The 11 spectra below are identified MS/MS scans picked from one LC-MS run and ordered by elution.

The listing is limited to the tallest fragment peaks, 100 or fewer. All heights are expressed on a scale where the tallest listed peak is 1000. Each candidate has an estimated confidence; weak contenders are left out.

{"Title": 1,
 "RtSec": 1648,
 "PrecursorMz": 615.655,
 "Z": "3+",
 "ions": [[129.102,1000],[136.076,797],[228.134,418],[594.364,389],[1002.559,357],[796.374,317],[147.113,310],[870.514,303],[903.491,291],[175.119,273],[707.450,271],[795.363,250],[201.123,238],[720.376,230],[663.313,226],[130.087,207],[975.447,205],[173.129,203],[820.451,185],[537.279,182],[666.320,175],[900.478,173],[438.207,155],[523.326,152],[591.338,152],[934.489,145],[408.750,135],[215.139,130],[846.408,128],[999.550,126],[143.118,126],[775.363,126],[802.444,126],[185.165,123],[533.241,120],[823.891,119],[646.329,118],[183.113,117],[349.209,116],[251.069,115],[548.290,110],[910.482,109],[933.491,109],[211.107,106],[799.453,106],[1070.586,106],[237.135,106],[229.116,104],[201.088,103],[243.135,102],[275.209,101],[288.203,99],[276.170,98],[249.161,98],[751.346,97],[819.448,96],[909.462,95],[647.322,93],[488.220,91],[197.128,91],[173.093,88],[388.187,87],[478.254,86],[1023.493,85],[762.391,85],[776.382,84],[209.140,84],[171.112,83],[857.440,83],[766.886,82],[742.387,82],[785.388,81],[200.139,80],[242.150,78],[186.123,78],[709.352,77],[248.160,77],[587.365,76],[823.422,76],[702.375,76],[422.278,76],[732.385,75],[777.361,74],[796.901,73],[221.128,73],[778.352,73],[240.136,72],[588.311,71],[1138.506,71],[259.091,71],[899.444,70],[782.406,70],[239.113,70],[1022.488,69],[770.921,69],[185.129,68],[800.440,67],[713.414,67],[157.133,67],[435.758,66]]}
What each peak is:
- 129.10: y1-H2O
- 130.09: y1-NH3
- 136.08: imm. Y
- 147.11: y1
- 275.21: y2
- 388.19: b6²⁺
- 422.28: y3
- 435.76: y7²⁺
- 488.22: b8²⁺
- 523.33: y4
- 533.24: b4
- 594.36: y5
- 646.33: b5
- 707.45: y6
- 775.36: b6
- 777.36: b13-NH3²⁺
- 782.41: b7-CH4SO
- 846.41: b7
- 870.51: y7
- 975.45: b8
- 999.55: y8
- 1070.59: y9
- 1138.51: b9
Putative IDs:
#1 M[Oxidation]KQELEAEYLATFKK (99%)
Bond coverage: 11 of 14
Neutral mass: 1843.943 Da
Residues the ladder does not order: M1-E4
Probable second peptide in the scan: HTQAVEELNVELETTK (3+, m/z 614.32): b2 239.11, y2 248.16, y3 349.21, b4 438.21, y4 478.25, b5 537.28, y5 591.34, b6 666.32, y6 720.38, b7 795.36, y7 819.45, y8 933.49, b9 1022.49

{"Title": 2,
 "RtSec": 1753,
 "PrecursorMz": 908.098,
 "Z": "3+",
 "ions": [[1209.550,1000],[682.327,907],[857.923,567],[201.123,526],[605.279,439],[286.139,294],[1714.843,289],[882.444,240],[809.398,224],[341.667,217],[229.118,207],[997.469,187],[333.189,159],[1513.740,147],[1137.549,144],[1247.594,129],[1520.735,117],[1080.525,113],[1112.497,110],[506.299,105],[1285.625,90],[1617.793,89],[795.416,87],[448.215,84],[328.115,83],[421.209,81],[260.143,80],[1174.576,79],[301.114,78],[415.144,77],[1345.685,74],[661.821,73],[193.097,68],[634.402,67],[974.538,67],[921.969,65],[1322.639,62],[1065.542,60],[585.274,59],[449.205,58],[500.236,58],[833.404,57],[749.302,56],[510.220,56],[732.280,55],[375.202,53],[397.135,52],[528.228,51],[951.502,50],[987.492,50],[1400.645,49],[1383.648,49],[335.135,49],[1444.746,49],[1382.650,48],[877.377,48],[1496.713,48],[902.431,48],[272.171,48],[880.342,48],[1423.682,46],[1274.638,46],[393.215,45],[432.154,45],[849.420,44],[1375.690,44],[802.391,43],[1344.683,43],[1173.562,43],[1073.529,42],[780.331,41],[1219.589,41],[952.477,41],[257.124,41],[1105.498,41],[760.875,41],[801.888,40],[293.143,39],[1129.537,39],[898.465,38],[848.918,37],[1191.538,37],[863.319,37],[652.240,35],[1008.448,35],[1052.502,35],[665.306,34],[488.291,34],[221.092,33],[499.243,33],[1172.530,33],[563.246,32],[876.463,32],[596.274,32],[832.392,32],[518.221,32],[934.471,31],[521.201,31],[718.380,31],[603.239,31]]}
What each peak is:
- 193.10: GY-CO internal
- 201.12: a2
- 221.09: GY internal
- 229.12: b2
- 260.14: MK internal
- 286.14: b3
- 293.14: y5²⁺
- 301.11: NGE internal
- 328.12: PDD internal
- 333.19: y3
- 335.14: GYN internal
- 341.67: y6²⁺
- 393.22: PPPT internal
- 415.14: PDDS internal
- 421.21: a4
- 432.15: NGEM internal
- 448.22: y4
- 449.21: b4
- 499.24: y9²⁺
- 506.30: PPPTL internal
- 528.23: PDDSL internal
- 563.25: b5
- 585.27: y5
- 596.27: y11-H2O²⁺
- 603.24: b6-NH3
- 605.28: y11²⁺
- 661.82: y12²⁺
- 665.31: y6-NH3
- 682.33: y6
- 732.28: b7-NH3
- 760.88: y14²⁺
- 795.42: y7
- 809.40: y15²⁺
- 848.92: y16-H2O²⁺
- 849.42: y16-H2O²⁺ iso1
- 857.92: y16²⁺
- 863.32: b8-NH3
- 882.44: y8
- 902.43: precursor-NH3³⁺
- 921.97: y17²⁺
- 987.49: y18²⁺
- 997.47: y9
- 1008.45: b9
- 1080.53: y20²⁺
- 1105.50: b10
- 1112.50: y10
- 1129.54: b21-NH3²⁺
- 1137.55: y21²⁺
- 1191.54: y11-H2O
- 1209.55: y11
- 1247.59: y23²⁺
- 1322.64: y12
- 1382.65: b13-H2O
- 1383.65: b13-H2O iso1
- 1400.65: b13
- 1423.68: y13
- 1496.71: b14-NH3
- 1513.74: b14
- 1520.74: y14
- 1617.79: y15
- 1714.84: y16
Putative IDs:
#1 DIGYNGEMKPPPTLPDDSLPHDASR (99%)
Bond coverage: 20 of 24
From protein: Aminotransferase class V domain-containing protein (PMEA_00034524, A0AAU9Y284)
Location: 298-322
Neutral mass: 2721.272 Da
Residues the ladder does not order: D1-I2, G6-E7, A23-R25

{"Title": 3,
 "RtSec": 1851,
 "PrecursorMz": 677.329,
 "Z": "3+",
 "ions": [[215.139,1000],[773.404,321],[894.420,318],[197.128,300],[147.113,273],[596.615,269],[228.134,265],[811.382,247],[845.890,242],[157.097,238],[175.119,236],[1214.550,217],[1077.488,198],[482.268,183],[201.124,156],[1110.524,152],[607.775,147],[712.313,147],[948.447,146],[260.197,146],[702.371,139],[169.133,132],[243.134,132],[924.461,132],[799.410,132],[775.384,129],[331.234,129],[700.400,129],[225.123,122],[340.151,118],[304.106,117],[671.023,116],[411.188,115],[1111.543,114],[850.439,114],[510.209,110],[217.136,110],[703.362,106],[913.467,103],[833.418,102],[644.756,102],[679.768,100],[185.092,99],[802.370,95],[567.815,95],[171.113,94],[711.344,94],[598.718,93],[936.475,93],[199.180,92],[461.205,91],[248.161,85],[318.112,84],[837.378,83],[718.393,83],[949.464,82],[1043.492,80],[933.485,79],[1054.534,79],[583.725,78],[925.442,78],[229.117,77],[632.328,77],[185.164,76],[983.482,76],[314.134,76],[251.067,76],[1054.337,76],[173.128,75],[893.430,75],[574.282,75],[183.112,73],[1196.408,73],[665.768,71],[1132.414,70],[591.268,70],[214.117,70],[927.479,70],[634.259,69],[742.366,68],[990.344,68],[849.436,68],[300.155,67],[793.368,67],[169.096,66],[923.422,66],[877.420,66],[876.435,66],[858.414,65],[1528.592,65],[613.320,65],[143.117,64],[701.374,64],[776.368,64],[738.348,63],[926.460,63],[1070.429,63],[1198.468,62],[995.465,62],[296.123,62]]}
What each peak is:
- 147.11: y1
- 215.14: a2
- 225.12: b2-H2O
- 243.13: b2
- 260.20: y2
- 296.12: PSE-H2O internal
- 314.13: PSE internal
- 331.23: y3
- 461.21: PSEF internal
- 596.62: y15³⁺
- 607.78: y10²⁺
- 711.34: PSEFLH internal
- 718.39: y6
- 793.37: y13-H2O²⁺
- 802.37: y13²⁺
- 833.42: y7
- 837.38: y14-NH3²⁺
- 845.89: y14²⁺
- 894.42: y15²⁺
- 948.45: y8
- 1077.49: y9
- 1214.55: y10
Putative IDs:
#1 EIPSEFLHEDDQC[Carbamidomethyl]VAIK (90%)
Bond coverage: 11 of 16
Neutral mass: 2028.965 Da
Residues the ladder does not order: E1-I2, E5-L7, Q12-V14

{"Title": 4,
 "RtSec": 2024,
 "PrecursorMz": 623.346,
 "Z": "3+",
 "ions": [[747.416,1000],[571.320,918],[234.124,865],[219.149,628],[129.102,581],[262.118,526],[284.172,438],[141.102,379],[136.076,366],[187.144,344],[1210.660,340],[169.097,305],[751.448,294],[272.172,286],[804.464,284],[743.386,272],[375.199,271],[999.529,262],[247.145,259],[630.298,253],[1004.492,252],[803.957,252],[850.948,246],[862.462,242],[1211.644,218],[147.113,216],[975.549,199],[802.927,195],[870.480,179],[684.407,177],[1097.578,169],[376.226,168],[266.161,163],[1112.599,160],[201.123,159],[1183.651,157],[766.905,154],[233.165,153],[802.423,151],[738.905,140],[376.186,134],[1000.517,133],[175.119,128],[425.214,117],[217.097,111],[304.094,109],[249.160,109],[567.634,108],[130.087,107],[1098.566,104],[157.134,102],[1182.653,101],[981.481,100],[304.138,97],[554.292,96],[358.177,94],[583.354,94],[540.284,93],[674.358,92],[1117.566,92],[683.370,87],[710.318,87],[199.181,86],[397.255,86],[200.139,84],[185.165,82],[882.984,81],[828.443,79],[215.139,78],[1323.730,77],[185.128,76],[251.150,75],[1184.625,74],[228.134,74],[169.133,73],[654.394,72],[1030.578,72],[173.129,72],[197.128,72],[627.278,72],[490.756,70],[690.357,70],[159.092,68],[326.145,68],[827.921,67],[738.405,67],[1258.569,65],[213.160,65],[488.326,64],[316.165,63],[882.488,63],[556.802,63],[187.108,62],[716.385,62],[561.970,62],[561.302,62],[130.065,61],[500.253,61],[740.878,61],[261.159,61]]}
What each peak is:
- 129.10: y1-H2O
- 130.09: y1-NH3
- 147.11: y1
- 234.12: a2
- 262.12: b2
- 266.16: y2-H2O
- 284.17: y2
- 358.18: b3-NH3
- 375.20: b3
- 376.19: FDI internal
- 376.23: y7²⁺
- 397.26: y3
- 583.35: y5
- 630.30: PNRFD internal
- 654.39: y6
- 738.41: y13-H2O²⁺
- 738.91: y13-NH3²⁺
- 743.39: PNRFDI internal
- 747.42: y13²⁺
- 751.45: y7
- 803.96: y14²⁺
- 804.46: y14²⁺ iso1
- 1004.49: b8
- 1117.57: b9
Putative IDs:
#1 NFIPNRFDIPASVIHK (99%)
Bond coverage: 9 of 15
Neutral mass: 1867.016 Da
Residues the ladder does not order: N1-F2, P4-D8, S12-V13

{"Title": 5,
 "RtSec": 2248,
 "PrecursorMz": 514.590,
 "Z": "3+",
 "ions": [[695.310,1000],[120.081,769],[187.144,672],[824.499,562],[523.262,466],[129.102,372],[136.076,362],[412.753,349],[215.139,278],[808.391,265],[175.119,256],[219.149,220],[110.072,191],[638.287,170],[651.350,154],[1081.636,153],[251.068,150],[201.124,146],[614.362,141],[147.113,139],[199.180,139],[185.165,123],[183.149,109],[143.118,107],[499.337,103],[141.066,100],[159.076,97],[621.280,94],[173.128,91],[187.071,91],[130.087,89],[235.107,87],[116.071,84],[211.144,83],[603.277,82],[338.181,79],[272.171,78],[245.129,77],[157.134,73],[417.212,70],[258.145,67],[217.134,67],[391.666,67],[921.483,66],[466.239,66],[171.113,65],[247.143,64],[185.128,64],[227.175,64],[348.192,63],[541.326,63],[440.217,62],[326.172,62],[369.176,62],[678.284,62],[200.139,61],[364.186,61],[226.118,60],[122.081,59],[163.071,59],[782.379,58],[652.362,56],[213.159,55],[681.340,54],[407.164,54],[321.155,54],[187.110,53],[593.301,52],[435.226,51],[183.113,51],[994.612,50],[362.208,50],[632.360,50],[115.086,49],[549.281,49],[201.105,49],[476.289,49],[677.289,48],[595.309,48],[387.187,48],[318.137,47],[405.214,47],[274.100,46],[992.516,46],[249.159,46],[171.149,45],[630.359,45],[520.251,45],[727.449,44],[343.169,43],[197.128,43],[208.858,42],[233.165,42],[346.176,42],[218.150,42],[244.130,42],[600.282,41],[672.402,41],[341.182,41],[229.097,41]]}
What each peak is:
- 136.08: imm. Y
- 159.08: a2
- 175.12: y1
- 187.07: b2
- 274.10: b3
- 321.16: y2-NH3
- 338.18: y2
- 346.18: SLY-H2O internal
- 348.19: LYA internal
- 364.19: SLY internal
- 369.18: b4-H2O
- 387.19: b4
- 435.23: SLYA internal
- 466.24: y3
- 523.26: y4
- 603.28: b6-H2O
- 621.28: b6
- 638.29: y5
- 678.28: y6-NH3
- 695.31: y6
- 808.39: y7
- 921.48: y8
- 992.52: y9
Putative IDs:
#1 ADSLYALIGDGQYR (99%)
Bond coverage: 12 of 13
Neutral mass: 1540.748 Da
Residues the ladder does not order: A1-D2

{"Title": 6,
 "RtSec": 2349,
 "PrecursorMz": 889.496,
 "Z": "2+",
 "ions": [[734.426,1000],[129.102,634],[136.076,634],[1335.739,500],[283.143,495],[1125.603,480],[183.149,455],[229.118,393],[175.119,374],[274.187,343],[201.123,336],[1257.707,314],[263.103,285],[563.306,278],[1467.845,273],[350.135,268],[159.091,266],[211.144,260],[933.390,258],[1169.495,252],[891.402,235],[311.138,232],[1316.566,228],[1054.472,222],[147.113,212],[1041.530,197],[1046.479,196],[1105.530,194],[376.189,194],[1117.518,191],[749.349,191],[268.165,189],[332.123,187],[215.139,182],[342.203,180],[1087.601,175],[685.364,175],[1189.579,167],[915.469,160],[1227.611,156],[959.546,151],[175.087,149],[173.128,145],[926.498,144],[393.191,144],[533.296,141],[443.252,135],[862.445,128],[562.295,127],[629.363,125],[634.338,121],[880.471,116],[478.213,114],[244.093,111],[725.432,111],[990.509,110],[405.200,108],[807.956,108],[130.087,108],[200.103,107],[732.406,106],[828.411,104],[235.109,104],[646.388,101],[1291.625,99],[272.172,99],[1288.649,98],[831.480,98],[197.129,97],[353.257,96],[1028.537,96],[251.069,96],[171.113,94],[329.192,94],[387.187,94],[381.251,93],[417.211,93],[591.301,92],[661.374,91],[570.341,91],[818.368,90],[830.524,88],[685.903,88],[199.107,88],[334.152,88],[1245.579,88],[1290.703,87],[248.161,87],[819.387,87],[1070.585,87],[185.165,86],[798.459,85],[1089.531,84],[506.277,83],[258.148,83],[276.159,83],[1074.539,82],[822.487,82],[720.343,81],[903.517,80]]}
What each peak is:
- 129.10: y1-H2O
- 130.09: y1-NH3
- 136.08: imm. Y
- 147.11: y1
- 258.15: y2-H2O
- 268.17: PLG internal
- 276.16: y2
- 283.14: a2
- 311.14: b2
- 381.25: PLGL internal
- 387.19: y3-H2O
- 405.20: y3
- 533.30: y4
- 629.36: y11²⁺
- 646.39: y5
- 685.90: y12²⁺
- 725.43: y13-H2O²⁺
- 734.43: y13²⁺
- 807.96: y14²⁺
- 880.47: precursor-H2O²⁺
- 959.55: y8
- 1070.59: y9-NH3
- 1087.60: y9
- 1257.71: y11
- 1467.85: y13
Putative IDs:
#1 YFPLGLQEALLKEEK (90%)
Bond coverage: 11 of 14
Neutral mass: 1776.977 Da
Residues the ladder does not order: G5-L6, E8-L10
Probable second peptide in the scan: FDSLFDYGNELDDTK (2+, m/z 889.89): y2 248.16, b2 263.10, b3 350.14, y4 478.21, y5 591.30, y6 720.34, y8 891.40, y9 1054.47, y10 1169.50, y11 1316.57

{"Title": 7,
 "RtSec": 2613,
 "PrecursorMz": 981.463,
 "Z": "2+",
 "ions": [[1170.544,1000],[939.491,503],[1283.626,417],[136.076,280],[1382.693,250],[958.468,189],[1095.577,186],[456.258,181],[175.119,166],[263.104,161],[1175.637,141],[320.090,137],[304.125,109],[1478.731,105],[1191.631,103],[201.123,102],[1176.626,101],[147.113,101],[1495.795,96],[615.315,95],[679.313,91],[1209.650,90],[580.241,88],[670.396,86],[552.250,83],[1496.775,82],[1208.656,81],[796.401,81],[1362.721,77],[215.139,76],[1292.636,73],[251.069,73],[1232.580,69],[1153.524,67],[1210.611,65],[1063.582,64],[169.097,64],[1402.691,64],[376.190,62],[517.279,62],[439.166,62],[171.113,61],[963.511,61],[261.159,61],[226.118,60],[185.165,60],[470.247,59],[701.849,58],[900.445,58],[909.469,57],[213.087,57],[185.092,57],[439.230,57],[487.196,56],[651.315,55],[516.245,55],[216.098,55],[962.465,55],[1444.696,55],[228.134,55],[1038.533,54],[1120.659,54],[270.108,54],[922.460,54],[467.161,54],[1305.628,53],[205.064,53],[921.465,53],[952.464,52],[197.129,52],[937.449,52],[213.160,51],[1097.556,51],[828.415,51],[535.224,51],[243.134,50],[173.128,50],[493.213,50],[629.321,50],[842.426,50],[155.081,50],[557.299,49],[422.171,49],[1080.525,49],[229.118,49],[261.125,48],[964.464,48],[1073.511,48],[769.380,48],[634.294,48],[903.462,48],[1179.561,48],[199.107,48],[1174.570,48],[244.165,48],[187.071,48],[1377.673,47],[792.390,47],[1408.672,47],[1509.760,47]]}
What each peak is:
- 136.08: imm. Y
- 175.12: y1
- 205.06: b2
- 320.09: b3
- 376.19: DFL internal
- 439.17: a4
- 467.16: b4
- 516.25: b5-CH4SO
- 552.25: a5
- 580.24: b5
- 615.32: b6-CH4SO
- 651.32: a6
- 679.31: b6
- 792.39: b7
- 958.47: y7
- 1153.52: y9-NH3
- 1170.54: y9
- 1283.63: y10
- 1382.69: y11
- 1495.80: y12
Putative IDs:
#1 GM[Oxidation]DFLVIPDTYYENLR (90%)
Bond coverage: 8 of 15
Neutral mass: 1960.911 Da
Residues the ladder does not order: G1-M2, P8-D9, T10-L15

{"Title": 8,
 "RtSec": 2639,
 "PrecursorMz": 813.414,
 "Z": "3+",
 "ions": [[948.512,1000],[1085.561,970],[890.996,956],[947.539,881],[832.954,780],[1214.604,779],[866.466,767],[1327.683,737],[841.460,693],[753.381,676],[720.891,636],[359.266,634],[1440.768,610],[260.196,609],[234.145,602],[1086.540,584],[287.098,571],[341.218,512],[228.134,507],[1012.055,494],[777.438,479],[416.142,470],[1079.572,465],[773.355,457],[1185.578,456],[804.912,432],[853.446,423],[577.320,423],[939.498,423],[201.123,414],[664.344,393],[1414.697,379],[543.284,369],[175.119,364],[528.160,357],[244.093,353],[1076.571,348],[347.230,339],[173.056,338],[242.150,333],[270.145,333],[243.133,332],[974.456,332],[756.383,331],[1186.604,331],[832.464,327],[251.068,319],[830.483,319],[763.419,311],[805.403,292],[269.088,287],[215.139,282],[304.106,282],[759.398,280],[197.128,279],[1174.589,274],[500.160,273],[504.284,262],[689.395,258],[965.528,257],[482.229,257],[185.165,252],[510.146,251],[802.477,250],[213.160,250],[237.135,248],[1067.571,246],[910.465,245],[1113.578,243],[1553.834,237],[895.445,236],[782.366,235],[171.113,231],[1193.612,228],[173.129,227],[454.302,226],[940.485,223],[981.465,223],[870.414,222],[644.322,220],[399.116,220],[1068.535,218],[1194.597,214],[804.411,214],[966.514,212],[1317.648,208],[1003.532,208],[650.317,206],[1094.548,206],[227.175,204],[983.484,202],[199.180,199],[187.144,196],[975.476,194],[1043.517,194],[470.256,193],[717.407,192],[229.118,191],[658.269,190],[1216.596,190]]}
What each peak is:
- 173.06: b2
- 173.13: VT-CO internal
- 185.17: LV-CO internal
- 199.18: IL-CO internal
- 201.12: VT internal
- 213.16: LV internal
- 215.14: EL-CO internal
- 227.18: IL internal
- 228.13: VQ internal
- 234.15: y2
- 242.15: QI internal
- 243.13: EL internal
- 244.09: NE internal
- 269.09: b3-H2O
- 287.10: b3
- 341.22: LVQ internal
- 347.23: y3
- 399.12: b4-NH3
- 416.14: b4
- 454.30: LVQI internal
- 528.16: b5-NH3
- 543.28: y10²⁺
- 577.32: y5
- 658.27: b6
- 664.34: y12²⁺
- 720.89: y13²⁺
- 763.42: y7
- 777.44: y14²⁺
- 832.46: y15-H2O²⁺
- 832.95: y15-NH3²⁺
- 841.46: y15²⁺
- 891.00: y16²⁺
- 947.54: y17²⁺
- 948.51: y9
- 981.47: b9-NH3
- 1012.06: y18²⁺
- 1067.57: y19-H2O²⁺
- 1068.54: y10-NH3
- 1076.57: y19²⁺
- 1085.56: y10
- 1094.55: b10-NH3
- 1214.60: y11
- 1327.68: y12
- 1440.77: y13
Putative IDs:
#1 DGNEELVQILLEHNASVTELSK (90%)
Bond coverage: 16 of 21
Neutral mass: 2437.220 Da
Residues the ladder does not order: D1-G2, N14-A15, S16-V17, T18-E19, S21-K22

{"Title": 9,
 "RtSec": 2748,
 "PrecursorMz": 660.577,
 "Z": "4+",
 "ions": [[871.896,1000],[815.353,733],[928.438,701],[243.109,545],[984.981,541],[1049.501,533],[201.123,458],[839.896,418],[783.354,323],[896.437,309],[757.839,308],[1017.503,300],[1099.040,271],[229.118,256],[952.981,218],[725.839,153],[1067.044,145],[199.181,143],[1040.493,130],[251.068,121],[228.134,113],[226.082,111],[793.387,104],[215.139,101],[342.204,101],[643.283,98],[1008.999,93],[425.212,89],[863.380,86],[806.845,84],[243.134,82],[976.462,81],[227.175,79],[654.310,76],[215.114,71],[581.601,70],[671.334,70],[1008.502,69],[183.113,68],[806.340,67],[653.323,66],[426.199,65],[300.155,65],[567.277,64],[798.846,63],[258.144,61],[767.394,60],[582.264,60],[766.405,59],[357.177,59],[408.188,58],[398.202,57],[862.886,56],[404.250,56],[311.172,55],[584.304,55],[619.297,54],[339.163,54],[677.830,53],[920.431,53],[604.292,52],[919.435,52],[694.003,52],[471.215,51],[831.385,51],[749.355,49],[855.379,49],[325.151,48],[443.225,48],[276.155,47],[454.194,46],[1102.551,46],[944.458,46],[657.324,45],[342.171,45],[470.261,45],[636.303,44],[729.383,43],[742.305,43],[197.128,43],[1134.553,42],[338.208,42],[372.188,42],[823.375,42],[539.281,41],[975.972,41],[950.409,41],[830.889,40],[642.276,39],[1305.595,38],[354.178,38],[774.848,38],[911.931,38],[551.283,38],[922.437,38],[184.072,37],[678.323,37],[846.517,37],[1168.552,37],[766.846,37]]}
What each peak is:
- 183.11: b2-H2O
- 199.18: LL-CO internal
- 201.12: b2
- 215.14: EL-CO internal
- 227.18: LL internal
- 228.13: LN internal
- 229.12: VE internal
- 243.11: NGA internal
- 243.13: EL internal
- 258.14: y2-H2O
- 276.16: y2
- 300.16: AVE internal
- 342.20: VEL internal
- 354.18: b4-H2O
- 357.18: GAVE internal
- 372.19: b4
- 404.25: y3
- 425.21: b5-H2O
- 426.20: y7²⁺
- 443.23: b5
- 551.28: y4
- 581.60: y14³⁺
- 619.30: y15³⁺
- 653.32: b7-H2O
- 654.31: b7-NH3
- 671.33: b7
- 766.41: b8-H2O
- 767.39: b8-NH3
- 783.35: y13-CH4SO²⁺
- 806.85: y13-NH3²⁺
- 815.35: y13²⁺
- 839.90: y14-CH4SO²⁺
- 862.89: y14-H2O²⁺
- 863.38: y14-NH3²⁺
- 871.90: y14²⁺
- 896.44: y15-CH4SO²⁺
- 919.44: y15-H2O²⁺
- 928.44: y15²⁺
- 952.98: y16-CH4SO²⁺
- 975.97: y16-H2O²⁺
- 976.46: y16-NH3²⁺
- 984.98: y16²⁺
- 1017.50: y17-CH4SO²⁺
- 1040.49: y17-H2O²⁺
- 1049.50: y17²⁺
- 1099.04: y18²⁺
- 1102.55: y19-CH4SO²⁺
- 1134.55: y19²⁺
Putative IDs:
#1 SLNGAVELLLGC[Carbamidomethyl]FREEDGQM[Oxidation]KEK (99%)
Bond coverage: 12 of 22
Neutral mass: 2638.279 Da
Residues the ladder does not order: S1-L2, N3-G4, G11-E16, D17-Q19, E22-K23

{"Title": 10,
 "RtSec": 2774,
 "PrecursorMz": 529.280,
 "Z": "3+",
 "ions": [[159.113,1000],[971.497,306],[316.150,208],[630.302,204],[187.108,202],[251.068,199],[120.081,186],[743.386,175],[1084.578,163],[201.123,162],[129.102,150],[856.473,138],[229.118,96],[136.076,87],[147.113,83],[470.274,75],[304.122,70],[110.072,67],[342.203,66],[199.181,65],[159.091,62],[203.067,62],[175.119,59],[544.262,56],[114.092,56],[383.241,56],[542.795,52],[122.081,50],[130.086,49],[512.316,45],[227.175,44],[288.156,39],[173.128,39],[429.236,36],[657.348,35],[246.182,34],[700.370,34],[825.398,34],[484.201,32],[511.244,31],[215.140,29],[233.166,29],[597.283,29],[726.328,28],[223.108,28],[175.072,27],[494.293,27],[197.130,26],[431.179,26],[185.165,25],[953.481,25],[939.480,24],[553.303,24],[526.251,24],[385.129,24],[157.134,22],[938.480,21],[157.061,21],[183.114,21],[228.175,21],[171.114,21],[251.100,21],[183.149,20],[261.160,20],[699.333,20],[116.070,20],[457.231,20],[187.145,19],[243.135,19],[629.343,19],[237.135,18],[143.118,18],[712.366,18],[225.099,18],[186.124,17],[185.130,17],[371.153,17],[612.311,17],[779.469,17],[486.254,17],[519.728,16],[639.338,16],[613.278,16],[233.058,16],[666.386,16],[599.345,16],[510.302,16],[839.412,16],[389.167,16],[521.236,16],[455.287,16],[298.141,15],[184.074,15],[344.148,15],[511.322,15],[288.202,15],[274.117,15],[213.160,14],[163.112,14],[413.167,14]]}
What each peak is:
- 110.07: imm. H
- 129.10: y1-H2O
- 130.09: y1-NH3
- 147.11: y1
- 159.11: a2
- 175.07: SD-CO internal
- 187.11: b2
- 199.18: IL-CO internal
- 201.12: DI-CO internal
- 203.07: SD internal
- 225.10: SH internal
- 227.18: IL internal
- 229.12: DI internal
- 237.14: HV internal
- 246.18: y2
- 298.14: SDI-H2O internal
- 316.15: SDI internal
- 342.20: DIL internal
- 371.15: b4-H2O
- 383.24: y3
- 385.13: C[Carbamidomethyl]SH internal
- 389.17: b4
- 429.24: SDIL internal
- 455.29: ILDL internal
- 457.23: DILD internal
- 470.27: y4
- 484.20: C[Carbamidomethyl]SHV internal
- 486.25: y8²⁺
- 542.80: y9²⁺
- 613.28: y5-NH3
- 630.30: y5
- 700.37: y12²⁺
- 743.39: y6
- 856.47: y7
- 953.48: y8-H2O
- 971.50: y8
- 1084.58: y9
Putative IDs:
#1 SVSDILDLLC[Carbamidomethyl]SHVK (99%)
Bond coverage: 11 of 13
From protein: Dynein axonemal assembly factor 5 TPR repeats domain-containing protein (PMEA_00015561, A0AAU9X366)
Location: 5-18
Neutral mass: 1584.818 Da
Residues the ladder does not order: S1-V2, S3-D4

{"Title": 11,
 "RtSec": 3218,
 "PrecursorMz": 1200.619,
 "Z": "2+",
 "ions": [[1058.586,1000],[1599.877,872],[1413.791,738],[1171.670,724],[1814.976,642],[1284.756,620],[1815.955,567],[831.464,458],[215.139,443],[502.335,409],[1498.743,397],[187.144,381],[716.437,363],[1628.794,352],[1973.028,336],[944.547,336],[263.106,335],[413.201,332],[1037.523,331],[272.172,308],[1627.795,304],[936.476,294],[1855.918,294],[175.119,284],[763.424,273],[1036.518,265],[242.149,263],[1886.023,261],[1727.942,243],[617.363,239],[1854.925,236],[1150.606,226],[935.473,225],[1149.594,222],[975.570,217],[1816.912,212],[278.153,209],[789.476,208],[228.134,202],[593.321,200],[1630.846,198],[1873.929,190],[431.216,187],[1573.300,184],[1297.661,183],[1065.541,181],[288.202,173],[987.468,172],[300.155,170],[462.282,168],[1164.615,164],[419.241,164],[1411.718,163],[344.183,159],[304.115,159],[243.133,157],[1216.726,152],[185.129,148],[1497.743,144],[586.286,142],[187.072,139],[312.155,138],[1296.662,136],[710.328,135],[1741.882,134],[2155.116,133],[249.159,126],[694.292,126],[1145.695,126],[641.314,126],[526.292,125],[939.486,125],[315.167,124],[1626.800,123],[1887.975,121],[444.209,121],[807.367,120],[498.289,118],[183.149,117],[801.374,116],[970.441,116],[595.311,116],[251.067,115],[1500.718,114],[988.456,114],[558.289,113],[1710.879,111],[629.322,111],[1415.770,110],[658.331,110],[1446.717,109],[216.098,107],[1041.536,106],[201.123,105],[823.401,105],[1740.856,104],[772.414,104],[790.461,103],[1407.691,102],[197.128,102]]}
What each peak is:
- 175.12: y1
- 187.07: b2
- 288.20: y2
- 300.16: b3
- 502.34: y4
- 558.29: a6
- 586.29: b6
- 617.36: y5
- 716.44: y6
- 801.37: b8
- 831.46: y7
- 944.55: y8
- 970.44: b9-NH3
- 987.47: b9
- 1058.59: y9
- 1171.67: y10
- 1284.76: y11
- 1413.79: y12
- 1599.88: y13
- 1710.88: y14-NH3
- 1727.94: y14
- 1814.98: y15
- 1886.02: y16
- 1973.03: y17
Putative IDs:
#1 GELQSASQWELLNLDVDTILR (99%)
Bond coverage: 18 of 20
Neutral mass: 2399.223 Da
Residues the ladder does not order: G1-E2, T18-I19
Probable second peptide in the scan: TLESINLESNFLTGDGIMAIMK (2+, m/z 1199.11): b2 215.14, y2 278.15, b3 344.18, b4 431.22, y5 593.32, y7 763.42, y9 935.47, y10 1036.52, y14 1497.74, y15 1626.80

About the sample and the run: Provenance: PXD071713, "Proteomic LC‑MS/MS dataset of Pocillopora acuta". The sample comes from Pocillopora acuta. Sample conditions: material: whole larvae (pool of 10); time: planula larva. The enzyme used for digestion was trypsin. The instrument was Q Exactive HF, and the fragmentation method was HCD.